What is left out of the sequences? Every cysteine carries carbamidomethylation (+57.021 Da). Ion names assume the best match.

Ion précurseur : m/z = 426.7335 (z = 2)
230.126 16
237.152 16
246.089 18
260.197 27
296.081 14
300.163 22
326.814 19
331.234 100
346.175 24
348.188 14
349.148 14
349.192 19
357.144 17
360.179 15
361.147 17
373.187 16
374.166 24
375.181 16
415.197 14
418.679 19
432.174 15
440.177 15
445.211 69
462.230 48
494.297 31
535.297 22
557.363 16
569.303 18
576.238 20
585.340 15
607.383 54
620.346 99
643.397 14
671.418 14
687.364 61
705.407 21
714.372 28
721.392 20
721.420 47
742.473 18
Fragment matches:
260.197	y2
331.234	y3
494.297	y4
607.383	y5
721.420	y6
246.089	b2
Sequence: MNLYAIK, high
Mass error: -5.9 ppm | Share of listed intensity explained: 26% | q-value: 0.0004 | Protein match: Transport permease protein (CCNA_03482, A0A0H3CBP8) | Organism: Caulobacter vibrioides

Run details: This one is from Caulobacter vibrioides NA1000. Recorded for this sample: strain: NA1000; medium: PYE. Protease used: trypsin. Data were collected on timsTOF Pro.